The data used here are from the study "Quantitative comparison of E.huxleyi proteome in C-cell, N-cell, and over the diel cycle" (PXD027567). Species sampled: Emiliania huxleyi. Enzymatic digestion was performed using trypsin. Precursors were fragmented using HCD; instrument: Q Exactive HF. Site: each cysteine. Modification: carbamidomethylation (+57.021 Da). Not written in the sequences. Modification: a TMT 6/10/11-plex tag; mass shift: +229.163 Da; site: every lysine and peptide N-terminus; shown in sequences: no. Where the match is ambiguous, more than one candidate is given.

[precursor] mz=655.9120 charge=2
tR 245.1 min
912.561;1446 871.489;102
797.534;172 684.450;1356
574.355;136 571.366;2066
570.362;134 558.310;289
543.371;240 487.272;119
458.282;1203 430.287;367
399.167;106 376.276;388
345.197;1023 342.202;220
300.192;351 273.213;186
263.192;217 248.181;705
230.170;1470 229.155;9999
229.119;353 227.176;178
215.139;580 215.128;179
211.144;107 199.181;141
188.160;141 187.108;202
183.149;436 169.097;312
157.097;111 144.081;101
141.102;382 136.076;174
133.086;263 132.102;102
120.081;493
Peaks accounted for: 132.102 is y(1); 229.155 is y(2); 300.192 is y(3); 345.197 is b(1); 458.282 is b(2); 571.366 is b(3); 684.450 is b(4); 797.534 is b(5); 912.561 is b(6); 211.144 is y(2)-H2O; 430.287 is a(2); 543.371 is a(3); 141.102 is int(AP-CO); 169.097 is int(AP); 199.181 is int(LL-CO); 227.176 is int(LL); 229.119 is int(LD); 342.202 is int(LLD); 230.170 is whole tag
Likeliest peptide: DLLLLDVAPL (very high, 99%)
Modified residues: only the fixed ones
Calculated monoisotopic mass: 1309.8060 Da
Error: +2.6 ppm
Share of listed intensity explained: 81%
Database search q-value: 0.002
Taxon: Emiliania huxleyi
Precursor neutral mass: 1309.809 Da
Peptide ends: one end was not made by the enzyme
Order taken from the database: none